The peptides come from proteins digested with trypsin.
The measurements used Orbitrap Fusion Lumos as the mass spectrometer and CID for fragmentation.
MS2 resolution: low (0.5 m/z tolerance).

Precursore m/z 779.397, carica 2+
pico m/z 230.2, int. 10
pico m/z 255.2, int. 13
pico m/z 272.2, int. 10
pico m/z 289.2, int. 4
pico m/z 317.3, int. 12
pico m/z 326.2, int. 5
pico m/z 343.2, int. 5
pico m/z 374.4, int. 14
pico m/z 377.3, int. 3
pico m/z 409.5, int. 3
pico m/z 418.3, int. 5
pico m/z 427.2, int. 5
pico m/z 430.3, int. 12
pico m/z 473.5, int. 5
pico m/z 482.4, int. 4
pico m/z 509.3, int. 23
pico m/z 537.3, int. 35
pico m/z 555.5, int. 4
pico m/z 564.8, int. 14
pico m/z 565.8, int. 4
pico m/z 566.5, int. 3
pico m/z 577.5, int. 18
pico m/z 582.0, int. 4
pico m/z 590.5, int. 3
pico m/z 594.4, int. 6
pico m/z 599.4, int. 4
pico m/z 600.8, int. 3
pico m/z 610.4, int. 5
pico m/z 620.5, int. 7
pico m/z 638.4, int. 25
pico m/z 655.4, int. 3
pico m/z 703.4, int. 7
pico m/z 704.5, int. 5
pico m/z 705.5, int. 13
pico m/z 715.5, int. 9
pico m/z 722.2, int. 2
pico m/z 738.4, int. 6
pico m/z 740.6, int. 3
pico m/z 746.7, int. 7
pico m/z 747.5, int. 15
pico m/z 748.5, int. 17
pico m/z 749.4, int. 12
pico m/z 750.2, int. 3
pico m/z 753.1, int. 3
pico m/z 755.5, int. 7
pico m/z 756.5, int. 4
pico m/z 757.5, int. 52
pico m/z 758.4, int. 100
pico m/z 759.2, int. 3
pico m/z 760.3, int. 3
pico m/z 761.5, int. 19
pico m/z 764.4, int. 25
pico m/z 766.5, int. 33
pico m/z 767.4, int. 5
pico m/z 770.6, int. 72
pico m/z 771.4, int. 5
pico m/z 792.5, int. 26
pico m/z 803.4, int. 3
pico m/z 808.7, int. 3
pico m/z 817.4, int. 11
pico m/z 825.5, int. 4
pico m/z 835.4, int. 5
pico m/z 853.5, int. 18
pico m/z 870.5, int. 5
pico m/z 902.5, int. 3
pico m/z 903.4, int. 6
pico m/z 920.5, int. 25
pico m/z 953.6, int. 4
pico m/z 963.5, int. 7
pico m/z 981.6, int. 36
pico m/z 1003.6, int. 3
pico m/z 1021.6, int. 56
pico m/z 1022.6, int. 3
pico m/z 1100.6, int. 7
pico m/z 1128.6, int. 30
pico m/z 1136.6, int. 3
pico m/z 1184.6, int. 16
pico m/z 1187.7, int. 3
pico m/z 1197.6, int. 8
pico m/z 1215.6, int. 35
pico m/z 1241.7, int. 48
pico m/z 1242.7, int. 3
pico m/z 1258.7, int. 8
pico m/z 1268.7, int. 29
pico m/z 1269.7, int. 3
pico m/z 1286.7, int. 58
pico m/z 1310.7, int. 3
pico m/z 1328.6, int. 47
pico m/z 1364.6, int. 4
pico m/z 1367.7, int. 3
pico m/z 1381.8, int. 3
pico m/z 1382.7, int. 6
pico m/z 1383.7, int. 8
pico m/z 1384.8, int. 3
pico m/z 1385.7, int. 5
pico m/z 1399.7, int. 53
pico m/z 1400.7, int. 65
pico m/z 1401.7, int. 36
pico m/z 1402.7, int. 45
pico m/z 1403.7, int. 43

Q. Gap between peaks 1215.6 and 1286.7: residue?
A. A difference of 71.1 is observed; it matches alanine (A), residue mass 71.0.

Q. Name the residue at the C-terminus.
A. Arginine, R.

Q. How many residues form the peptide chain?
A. Its length is 12 residues.

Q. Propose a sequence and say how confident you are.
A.
1. [+229.1629]-SGYTQSQFSAPR (very high)

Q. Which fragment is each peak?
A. 255.2 is y2-NH3 | 272.2 is y2 | 289.2 is a1 | 317.3 is b1 | 326.2 is y3-NH3 | 343.2 is y3 | 374.4 is b2 | 430.3 is y4 | 509.3 is a3 | 537.3 is b3 | 577.5 is y5 | 610.4 is a4 | 620.5 is b4-H2O | 638.4 is b4 | 705.5 is y6 | 738.4 is a5 | 748.5 is b5-H2O | 766.5 is b5 | 767.4 is b5 isotope | 770.6 is parent-H2O 2+ | 792.5 is y7 | 825.5 is a6 | 853.5 is b6 | 902.5 is y8-H2O | 903.4 is y8-NH3 | 920.5 is y8 | 963.5 is b7-H2O | 981.6 is b7 | 1003.6 is y9-H2O | 1021.6 is y9 | 1022.6 is y9 isotope | 1100.6 is a8 | 1128.6 is b8 | 1184.6 is y10 | 1187.7 is a9 | 1197.6 is b9-H2O | 1215.6 is b9 | 1241.7 is y11 | 1242.7 is y11 isotope | 1258.7 is a10 | 1268.7 is b10-H2O | 1286.7 is b10 | 1383.7 is b11 | 1384.8 is b11 isotope

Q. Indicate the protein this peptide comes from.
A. Caprin-1 (CAPRIN1, Q14444), residues 649 to 660.

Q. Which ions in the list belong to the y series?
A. y2, y3, y4, y5, y6, y7, y8, y9, y10 and y11.

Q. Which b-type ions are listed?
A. b1, b2, b3, b4, b5, b6, b7, b8, b9, b10 and b11.

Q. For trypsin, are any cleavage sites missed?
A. The peptide contains none.